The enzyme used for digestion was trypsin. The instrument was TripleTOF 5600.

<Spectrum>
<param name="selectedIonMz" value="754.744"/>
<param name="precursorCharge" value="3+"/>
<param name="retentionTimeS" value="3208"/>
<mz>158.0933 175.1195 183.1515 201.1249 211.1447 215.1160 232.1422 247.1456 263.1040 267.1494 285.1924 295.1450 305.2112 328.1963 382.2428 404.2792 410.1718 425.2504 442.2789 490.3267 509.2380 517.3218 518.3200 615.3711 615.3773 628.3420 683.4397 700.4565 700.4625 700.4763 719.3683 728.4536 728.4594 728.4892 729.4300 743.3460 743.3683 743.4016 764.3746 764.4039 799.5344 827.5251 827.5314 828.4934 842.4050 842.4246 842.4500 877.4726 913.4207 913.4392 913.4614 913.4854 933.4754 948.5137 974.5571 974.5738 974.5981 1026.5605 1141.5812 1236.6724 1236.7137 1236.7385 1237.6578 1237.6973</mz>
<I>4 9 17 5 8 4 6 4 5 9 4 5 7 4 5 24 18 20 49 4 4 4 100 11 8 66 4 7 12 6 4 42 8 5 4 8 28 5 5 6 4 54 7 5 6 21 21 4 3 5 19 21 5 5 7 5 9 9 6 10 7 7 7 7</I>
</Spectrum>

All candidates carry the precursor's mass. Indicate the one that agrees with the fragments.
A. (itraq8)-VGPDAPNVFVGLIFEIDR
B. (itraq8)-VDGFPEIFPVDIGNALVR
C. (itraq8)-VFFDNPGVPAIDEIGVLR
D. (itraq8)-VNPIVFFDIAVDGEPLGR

D - (itraq8)-VNPIVFFDIAVDGEPLGR. A count of matched b and y ions gives 2 for A, 2 for B, 2 for C and 16 for D.

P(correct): 0.99
Annotated peaks: 175.1195 (y_1); 232.1422 (y_2); 442.2789 (y_4); 628.3420 (y_6); 743.3683 (y_7); 842.4246 (y_8); 913.4854 (y_9); 1026.5605 (y_10); 1141.5812 (y_11); 404.2792 (b_1); 518.3200 (b_2); 615.3773 (b_3); 728.4594 (b_4); 827.5314 (b_5); 974.5981 (b_6); 1236.6724 (b_8); 158.0933 (y_1-NH3); 215.1160 (y_2-NH3); 328.1963 (y_3-NH3); 425.2504 (y_4-NH3); 490.3267 (a_2); 700.4625 (a_4); 799.5344 (a_5); 211.1447 (int PI); 247.1456 (int VF); 263.1040 (int FD); 267.1494 (int FF-CO); 295.1450 (int FF); 410.1718 (int FFD); 509.2380 (int VFFD); 305.2112 (tag ion)